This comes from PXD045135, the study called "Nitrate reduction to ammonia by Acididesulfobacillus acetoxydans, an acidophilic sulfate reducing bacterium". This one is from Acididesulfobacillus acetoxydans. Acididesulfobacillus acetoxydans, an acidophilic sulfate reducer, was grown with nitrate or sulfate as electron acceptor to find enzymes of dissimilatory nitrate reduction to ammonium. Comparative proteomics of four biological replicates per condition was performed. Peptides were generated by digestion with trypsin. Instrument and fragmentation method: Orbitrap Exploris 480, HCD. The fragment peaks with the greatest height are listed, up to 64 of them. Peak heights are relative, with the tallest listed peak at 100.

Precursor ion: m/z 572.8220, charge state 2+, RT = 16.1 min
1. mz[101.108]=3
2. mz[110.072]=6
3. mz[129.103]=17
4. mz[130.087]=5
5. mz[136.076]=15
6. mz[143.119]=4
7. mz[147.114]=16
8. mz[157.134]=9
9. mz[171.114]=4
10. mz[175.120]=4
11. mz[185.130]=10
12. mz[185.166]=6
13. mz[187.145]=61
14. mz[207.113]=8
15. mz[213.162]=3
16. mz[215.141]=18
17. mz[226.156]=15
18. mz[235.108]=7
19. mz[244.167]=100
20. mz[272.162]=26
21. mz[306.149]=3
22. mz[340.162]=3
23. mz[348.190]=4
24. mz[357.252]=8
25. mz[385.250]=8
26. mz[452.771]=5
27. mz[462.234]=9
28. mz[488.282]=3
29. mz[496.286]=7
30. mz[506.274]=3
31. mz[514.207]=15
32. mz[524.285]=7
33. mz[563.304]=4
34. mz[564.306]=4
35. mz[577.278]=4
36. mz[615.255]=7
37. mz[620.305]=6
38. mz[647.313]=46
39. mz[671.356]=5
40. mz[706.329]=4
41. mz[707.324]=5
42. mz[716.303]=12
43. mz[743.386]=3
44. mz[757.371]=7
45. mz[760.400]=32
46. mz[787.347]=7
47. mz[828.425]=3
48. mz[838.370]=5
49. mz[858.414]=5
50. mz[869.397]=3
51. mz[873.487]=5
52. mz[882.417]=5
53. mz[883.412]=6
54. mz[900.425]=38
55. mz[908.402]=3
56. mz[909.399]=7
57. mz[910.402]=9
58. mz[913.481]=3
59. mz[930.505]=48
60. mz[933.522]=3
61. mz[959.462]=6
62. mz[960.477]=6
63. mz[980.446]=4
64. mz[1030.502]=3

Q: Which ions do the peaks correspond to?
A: 147.114 = y1, 348.190 = y4, 462.234 = y5, 647.313 = y7, 760.400 = y8, 873.487 = y9, 930.505 = y10, 215.141 = b2, 272.162 = b3, 385.250 = b4, 129.103 = y1-H2O, 130.087 = y1-NH3, 913.481 = y10-NH3, 187.145 = a2, 244.167 = a3, 357.252 = a4, 564.306 = prec-NH3²⁺, 143.119 = int(LG-CO), 171.114 = int(LG), 101.108 = immonium K

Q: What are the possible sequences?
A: TLGLIGQNGSGK
Assignment confidence: confident

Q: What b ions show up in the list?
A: b2, b3 and b4.

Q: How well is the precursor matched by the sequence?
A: Expected m/z 572.8197; deviation +4.1 ppm.